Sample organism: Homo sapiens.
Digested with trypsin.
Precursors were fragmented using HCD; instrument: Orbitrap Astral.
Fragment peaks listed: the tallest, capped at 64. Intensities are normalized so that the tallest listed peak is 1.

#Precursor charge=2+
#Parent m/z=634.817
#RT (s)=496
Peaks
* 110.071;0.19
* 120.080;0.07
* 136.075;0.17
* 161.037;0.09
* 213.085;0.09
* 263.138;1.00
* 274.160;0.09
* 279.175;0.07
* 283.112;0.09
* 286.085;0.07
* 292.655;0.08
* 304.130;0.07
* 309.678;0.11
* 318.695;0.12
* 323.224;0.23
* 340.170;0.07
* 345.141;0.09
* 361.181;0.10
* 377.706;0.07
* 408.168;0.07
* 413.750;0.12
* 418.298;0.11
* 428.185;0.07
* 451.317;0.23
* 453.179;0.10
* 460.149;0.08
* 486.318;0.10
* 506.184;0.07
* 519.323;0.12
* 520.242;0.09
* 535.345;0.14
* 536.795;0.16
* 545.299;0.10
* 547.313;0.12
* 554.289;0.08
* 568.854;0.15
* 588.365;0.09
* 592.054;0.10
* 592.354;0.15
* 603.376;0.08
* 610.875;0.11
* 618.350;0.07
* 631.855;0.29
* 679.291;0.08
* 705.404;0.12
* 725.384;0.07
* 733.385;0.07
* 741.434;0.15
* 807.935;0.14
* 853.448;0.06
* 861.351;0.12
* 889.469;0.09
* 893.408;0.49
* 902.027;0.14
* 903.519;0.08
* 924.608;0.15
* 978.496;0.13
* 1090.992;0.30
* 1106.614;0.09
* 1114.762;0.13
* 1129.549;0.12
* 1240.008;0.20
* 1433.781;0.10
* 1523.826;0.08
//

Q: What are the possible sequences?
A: (tmtpro)-NQADC(cam)IPF, high, 98%

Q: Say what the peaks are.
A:
* 120.080 = Imm-F
* 263.138 = y2
* 519.323 = a2
* 547.313 = b2
* 618.350 = b3
* 733.385 = b4
* 893.408 = b5